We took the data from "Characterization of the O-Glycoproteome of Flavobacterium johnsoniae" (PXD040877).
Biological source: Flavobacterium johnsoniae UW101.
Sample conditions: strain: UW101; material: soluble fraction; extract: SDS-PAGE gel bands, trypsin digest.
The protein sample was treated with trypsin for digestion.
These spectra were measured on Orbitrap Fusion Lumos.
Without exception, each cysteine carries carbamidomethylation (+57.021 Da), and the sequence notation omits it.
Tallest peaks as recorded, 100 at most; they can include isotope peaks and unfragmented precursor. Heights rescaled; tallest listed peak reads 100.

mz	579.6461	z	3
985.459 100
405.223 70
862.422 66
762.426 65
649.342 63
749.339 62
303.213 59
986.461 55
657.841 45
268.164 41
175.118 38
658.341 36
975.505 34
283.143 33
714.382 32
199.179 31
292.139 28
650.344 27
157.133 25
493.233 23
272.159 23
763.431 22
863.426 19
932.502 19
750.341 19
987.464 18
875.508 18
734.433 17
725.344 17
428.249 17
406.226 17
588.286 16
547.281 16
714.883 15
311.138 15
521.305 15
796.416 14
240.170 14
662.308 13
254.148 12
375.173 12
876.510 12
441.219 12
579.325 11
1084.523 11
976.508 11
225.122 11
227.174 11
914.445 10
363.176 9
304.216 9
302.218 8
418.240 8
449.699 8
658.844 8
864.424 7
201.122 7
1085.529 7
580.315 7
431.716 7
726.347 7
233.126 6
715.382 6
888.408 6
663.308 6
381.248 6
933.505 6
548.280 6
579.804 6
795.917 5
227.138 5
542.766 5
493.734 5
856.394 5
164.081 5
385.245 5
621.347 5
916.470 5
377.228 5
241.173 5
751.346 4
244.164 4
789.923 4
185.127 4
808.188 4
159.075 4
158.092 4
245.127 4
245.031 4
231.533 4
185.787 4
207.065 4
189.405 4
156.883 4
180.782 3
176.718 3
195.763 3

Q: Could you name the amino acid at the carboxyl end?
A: It is arginine (R).

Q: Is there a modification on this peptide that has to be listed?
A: Yes (an acetaldehyde adduct on the N-terminus).

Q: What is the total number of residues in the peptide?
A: It contains 14 residues.

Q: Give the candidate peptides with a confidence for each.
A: (+26.02)-HQLPFILLSDEDKR, highly likely, 90%

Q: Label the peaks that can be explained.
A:
158.092 y1-NH3+
164.081 b1+
175.118 y1+
199.179 internal IL-CO
201.122 internal LS
227.174 internal IL
245.127 internal PF
292.139 b2+
303.213 y2+
304.216 y2+ iso1
375.173 y6++
377.228 a3+
405.223 b3+
406.226 b3+ iso1
418.240 y3+
431.716 y7++
547.281 y4+
548.280 y4+ iso1
621.347 a5+
649.342 b5+
650.344 b5+ iso1
662.308 y5+
663.308 y5+ iso1
734.433 a6+
749.339 y6+
750.341 y6+ iso1
751.346 y6+ iso2
762.426 b6+
763.431 b6+ iso1
862.422 y7+
863.426 y7+ iso1
864.424 y7+ iso2
875.508 b7+
876.510 b7+ iso1
975.505 y8+
976.508 y8+ iso1

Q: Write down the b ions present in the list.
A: b1, b2, b3, b5, b6 and b7.

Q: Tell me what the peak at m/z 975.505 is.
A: Peak at m/z 975.505, assigned y8+: the last 8 residues (LLSDEDKR), charge 1+.

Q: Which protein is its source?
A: thioredoxin-dependent peroxiredoxin (Fjoh_0267, A5FNA8), residues 85 to 98.